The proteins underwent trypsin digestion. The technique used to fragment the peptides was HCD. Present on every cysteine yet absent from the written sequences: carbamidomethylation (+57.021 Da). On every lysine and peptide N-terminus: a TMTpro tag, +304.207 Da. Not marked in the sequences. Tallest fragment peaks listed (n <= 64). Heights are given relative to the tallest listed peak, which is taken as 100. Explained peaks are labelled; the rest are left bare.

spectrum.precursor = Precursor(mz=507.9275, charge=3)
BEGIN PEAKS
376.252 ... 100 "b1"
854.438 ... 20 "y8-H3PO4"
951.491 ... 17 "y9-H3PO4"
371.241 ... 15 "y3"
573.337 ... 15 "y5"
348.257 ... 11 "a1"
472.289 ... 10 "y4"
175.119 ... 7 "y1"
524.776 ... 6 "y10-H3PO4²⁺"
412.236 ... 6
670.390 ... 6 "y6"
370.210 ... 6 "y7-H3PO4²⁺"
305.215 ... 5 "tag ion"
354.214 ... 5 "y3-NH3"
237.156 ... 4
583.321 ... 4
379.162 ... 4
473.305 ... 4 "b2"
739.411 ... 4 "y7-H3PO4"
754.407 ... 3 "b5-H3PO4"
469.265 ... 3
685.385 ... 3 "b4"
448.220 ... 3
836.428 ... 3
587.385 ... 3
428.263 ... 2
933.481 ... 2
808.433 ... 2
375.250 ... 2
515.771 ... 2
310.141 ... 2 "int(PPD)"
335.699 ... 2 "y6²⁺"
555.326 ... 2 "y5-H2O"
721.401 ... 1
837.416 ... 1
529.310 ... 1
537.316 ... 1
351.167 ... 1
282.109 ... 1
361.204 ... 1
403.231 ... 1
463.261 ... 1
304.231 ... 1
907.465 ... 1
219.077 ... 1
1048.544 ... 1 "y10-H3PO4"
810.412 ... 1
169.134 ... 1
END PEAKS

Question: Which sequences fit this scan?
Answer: APPDS[Phospho]PTTPVR
Confidence: confident, 99%

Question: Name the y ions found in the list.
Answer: y1, y3, y4, y5 and y6.

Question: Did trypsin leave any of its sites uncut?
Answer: No missed cleavages.

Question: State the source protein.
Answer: Tau-tubulin kinase 1 (Ttbk1, Q6PCN3), residues 437 to 447.